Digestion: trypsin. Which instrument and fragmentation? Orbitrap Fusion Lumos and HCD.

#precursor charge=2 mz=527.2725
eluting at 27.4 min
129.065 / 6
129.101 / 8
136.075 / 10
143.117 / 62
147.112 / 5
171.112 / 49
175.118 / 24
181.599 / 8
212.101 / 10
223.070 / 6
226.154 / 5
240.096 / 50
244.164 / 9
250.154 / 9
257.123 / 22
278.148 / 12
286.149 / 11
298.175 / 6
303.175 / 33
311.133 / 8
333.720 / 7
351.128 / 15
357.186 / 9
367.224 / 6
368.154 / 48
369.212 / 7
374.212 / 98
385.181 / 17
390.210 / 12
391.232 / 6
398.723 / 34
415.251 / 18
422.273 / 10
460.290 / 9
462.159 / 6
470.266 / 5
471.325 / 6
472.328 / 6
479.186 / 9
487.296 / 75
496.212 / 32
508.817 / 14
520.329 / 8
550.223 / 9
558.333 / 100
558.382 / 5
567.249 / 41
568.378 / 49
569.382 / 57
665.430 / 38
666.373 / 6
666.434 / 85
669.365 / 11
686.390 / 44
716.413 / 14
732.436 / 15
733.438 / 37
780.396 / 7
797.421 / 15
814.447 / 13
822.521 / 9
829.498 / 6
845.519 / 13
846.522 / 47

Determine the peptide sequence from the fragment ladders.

Given a precursor m/z of 527.2725 and a charge of 2+, the neutral mass equals 1052.530 Da.

y series, read from the C-terminus, beginning at water plus a proton (19.018):
y1 175.118: +156.100 = R
y2 303.175: +128.057 = Q
y3 374.212: +71.037 = A
y4 487.296: +113.084 = L/I
y5 558.333: +71.037 = A
y6 686.390: +128.057 = Q
y7 814.447: +128.057 = Q
Intact peptide (MH+) less the final y ion: 239.09 = a stretch that the mass alone does not identify

b ladder from the N-terminus, baseline proton = 1.007:
b? 240.096: +239.089 = a stretch that the mass alone does not identify
b? 368.154: +128.058 = Q
b? 496.212: +128.058 = Q
b? 567.249: +71.037 = A

These steps get as far as <gap 239.089>QQALAQR, leaving the gaps open. Each L may be isoleucine.

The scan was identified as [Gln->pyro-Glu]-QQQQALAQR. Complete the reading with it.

239.089: [Gln->pyro-Glu]-QQ, 239.091 by calculation
Calculated mass 1052.536 Da; observed 1052.530 Da.

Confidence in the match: 99%
Assignments:
175.12,y1
303.18,y2
374.21,y3
487.30,y4
558.33,y5
686.39,y6
814.45,y7
240.10,b2
368.15,b3
496.21,b4
567.25,b5
286.15,y2-NH3
357.19,y3-NH3
470.27,y4-NH3
669.37,y6-NH3
797.42,y7-NH3
223.07,b2-NH3
351.13,b3-NH3
479.19,b4-NH3
550.22,b5-NH3
212.10,a2
257.12,internal QQ
385.18,internal QQQ